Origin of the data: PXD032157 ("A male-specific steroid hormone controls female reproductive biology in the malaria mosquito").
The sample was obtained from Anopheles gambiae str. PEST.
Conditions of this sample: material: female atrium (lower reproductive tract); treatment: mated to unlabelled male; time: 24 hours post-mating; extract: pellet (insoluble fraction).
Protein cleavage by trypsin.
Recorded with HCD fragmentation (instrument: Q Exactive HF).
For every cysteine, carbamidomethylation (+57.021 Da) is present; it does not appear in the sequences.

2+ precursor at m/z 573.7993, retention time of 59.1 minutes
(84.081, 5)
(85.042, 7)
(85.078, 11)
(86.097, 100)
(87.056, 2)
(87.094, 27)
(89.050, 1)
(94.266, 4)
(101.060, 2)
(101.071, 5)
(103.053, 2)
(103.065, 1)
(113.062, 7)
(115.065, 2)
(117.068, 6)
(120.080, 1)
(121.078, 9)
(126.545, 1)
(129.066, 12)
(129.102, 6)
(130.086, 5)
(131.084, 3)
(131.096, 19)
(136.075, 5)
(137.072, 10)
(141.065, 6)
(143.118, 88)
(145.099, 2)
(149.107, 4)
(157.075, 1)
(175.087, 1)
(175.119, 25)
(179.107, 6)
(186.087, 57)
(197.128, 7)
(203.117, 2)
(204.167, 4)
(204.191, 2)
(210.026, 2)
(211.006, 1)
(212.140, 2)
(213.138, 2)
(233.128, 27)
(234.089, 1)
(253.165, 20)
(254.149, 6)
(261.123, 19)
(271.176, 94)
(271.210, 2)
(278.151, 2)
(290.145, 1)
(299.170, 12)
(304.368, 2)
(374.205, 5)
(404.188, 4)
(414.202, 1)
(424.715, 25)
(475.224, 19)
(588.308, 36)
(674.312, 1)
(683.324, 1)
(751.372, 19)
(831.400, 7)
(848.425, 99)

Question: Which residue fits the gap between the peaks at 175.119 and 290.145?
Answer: Delta = 115.026; match: aspartate (D) (residue mass 115.027).

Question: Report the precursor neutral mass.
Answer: 1145.584 Da, where the mass equals 2 times (m/z − 1.00728).

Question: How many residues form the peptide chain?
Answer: 11 residues in total.

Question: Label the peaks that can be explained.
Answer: y1 175.12, y2 290.15, y3 404.19, y4 475.22, y5 588.31, y6 751.37, y7 848.43, y7++ 424.72, b2 129.07, b3 186.09, b4 299.17, y7-NH3 831.40, a2 101.07, a4 271.18, internal PY-CO 233.13, internal PY 261.12, internal IPY 374.21, internal PYLAND 674.31, L/I immonium 86.10, N immonium 87.06, Y immonium 136.08

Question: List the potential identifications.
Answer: GAGIPYLANDR, probability 0.99

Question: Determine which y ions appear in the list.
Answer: y1, y2, y3, y4, y5, y6 and y7.

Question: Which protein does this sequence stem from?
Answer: Cytosol aminopeptidase (A0A1S4GWM4), residues 491 to 501 (other genes whose proteins hold it: 1).

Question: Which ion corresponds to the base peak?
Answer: Assignment for m/z 86.097: L/I immonium, i.e. the immonium ion of leucine or isoleucine.

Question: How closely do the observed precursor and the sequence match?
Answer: The error is +1.0 ppm relative to the theoretical m/z of 573.7987.